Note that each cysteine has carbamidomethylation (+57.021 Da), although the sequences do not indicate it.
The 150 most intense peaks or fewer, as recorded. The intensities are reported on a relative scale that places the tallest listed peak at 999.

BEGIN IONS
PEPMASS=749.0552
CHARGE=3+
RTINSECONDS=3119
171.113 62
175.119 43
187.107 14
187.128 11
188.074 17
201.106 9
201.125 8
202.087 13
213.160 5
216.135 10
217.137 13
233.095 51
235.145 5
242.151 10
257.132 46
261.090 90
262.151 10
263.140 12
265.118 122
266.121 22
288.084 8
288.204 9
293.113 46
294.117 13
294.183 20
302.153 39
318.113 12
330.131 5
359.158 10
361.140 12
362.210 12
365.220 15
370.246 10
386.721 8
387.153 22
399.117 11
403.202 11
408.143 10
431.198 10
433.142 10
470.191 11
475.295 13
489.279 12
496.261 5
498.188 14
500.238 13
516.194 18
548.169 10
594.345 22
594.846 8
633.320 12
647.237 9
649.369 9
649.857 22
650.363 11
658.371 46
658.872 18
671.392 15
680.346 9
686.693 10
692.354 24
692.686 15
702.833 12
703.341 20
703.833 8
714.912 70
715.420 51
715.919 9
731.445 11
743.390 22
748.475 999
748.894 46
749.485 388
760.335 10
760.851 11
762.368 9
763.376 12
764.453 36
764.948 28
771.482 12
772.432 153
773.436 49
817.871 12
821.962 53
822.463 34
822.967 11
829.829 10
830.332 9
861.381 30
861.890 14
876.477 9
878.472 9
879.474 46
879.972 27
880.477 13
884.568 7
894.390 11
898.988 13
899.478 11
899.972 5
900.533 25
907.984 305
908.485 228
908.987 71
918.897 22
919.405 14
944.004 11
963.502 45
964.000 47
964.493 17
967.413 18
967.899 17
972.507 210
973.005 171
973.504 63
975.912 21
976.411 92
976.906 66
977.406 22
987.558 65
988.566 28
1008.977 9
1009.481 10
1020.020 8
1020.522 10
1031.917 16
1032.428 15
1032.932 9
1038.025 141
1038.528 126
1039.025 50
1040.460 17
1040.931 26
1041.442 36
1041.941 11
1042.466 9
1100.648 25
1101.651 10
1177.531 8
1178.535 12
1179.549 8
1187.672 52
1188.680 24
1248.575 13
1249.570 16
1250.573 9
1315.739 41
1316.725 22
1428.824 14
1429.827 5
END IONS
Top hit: GIMEGDDVIQSLSKPSVQVSR
Assignment confidence: confident, 99%
Modifications: none
Mass error: +0.8 ppm
Intensity explained: 52%
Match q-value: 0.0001
Protein match: Cytosol aminopeptidase domain-containing protein (PSYICH_LOCUS10985, A0A9P0D4G5)
Residues: 505-525
Residues the ladder does not order: G1-I2, P15-V17, Q18-V19
Matched peaks: 171.113 (b2); 175.119 (y1); 187.107 (int SV); 201.125 (int SL); 213.160 (int VI); 216.135 (int SK); 233.095 (int ME-CO); 242.151 (int IQ); 261.090 (int ME); 262.151 (y2); 288.084 (int GDD); 302.153 (b3); 318.113 (int MEG); 330.131 (int DDV); 386.721 (y7(2+)); 387.153 (int GDDV); 403.202 (a4); 431.198 (b4); 433.142 (int MEGD); 489.279 (y4); 594.345 (y11(2+)); 594.846 (y11(2+) iso1); 649.369 (y12-H2O(2+)); 649.857 (y12-NH3(2+)); 650.363 (y12-NH3(2+) iso1); 658.371 (y12(2+)); 658.872 (y12(2+) iso1); 692.354 (y19(3+)); 692.686 (y19(3+) iso1); 714.912 (y13(2+)); 715.420 (y13(2+) iso1); 715.919 (y13(2+) iso2); 743.390 (precursor-NH3(3+)); 764.453 (y14(2+)); 764.948 (y14(2+) iso1); 772.432 (y7); 773.436 (y7 iso1); 821.962 (y15(2+)); 822.463 (y15(2+) iso1); 822.967 (y15(2+) iso2); 879.474 (y16(2+)); 879.972 (y16(2+) iso1); 880.477 (y16(2+) iso2); 898.988 (y17-H2O(2+)); 899.478 (y17-NH3(2+)); 900.533 (y8); 907.984 (y17(2+)); 908.485 (y17(2+) iso1); 908.987 (y17(2+) iso2); 963.502 (y18-H2O(2+)); 964.000 (y18-H2O(2+) iso1); 964.493 (y18-H2O(2+) iso2); 972.507 (y18(2+)); 973.005 (y18(2+) iso1); 973.504 (y18(2+) iso2); 987.558 (y9); 988.566 (y9 iso1); 1038.025 (y19(2+)); 1038.528 (y19(2+) iso1); 1039.025 (y19(2+) iso2); 1100.648 (y10); 1101.651 (y10 iso1); 1187.672 (y11); 1188.680 (y11 iso1); 1315.739 (y12); 1428.824 (y13); 1429.827 (y13 iso1)

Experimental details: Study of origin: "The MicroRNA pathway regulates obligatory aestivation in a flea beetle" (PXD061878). Organism of origin: Psylliodes chrysocephalus. Sample conditions: material: whole body, adult females (pool of 4). Digested with trypsin. MS/MS on Q Exactive, fragmentation by HCD.